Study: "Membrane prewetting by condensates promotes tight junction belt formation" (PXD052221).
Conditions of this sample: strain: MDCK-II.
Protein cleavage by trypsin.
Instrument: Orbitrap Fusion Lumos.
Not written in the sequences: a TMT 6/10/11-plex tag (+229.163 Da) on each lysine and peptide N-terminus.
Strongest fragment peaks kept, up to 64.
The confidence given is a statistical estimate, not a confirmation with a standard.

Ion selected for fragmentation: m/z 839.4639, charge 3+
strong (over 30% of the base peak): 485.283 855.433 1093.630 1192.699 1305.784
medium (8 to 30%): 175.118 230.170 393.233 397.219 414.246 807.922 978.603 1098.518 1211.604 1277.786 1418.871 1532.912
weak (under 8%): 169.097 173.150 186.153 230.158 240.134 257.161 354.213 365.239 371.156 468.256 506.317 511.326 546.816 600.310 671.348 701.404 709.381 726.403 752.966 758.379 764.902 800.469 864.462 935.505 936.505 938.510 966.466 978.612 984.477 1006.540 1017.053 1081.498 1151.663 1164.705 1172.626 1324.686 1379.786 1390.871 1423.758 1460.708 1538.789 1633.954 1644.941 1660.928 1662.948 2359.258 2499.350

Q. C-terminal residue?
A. R (arginine).

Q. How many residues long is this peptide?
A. The peptide has 19 residues.

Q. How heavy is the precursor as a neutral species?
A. 2515.370 Da, i.e. (m/z − 1.00728) × 3.

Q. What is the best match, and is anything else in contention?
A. YIKDDVLLNEPSADAPAAR
Probability: 0.99
Next best: none in contention

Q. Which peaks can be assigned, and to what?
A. 1093.63 b5+, 485.28 y5+, 855.43 y9+, 1192.70 b6+, 1305.78 b7+, 230.17 tag ion, 175.12 y1+, 978.60 b4+, 1418.87 b8+, 1532.91 b9+, 1098.52 y11+, 397.22 y4-NH3+, 393.23 b1+, 414.25 y4+, 1277.79 a7+, 1211.60 y12+, 758.38 y8+, 371.16 int. PSAD, 600.31 y6+, 671.35 y7+, 1390.87 a8+, 506.32 b2+, 984.48 y10+, 1423.76 y14+, 169.10 int. AP, 468.26 y5-NH3+, 1324.69 y13+, 966.47 y10-H2O+, 365.24 a1+, 1538.79 y15+, 701.40 int. IKDD, 1164.71 a6+, 240.13 int. APA, 1081.50 y11-NH3+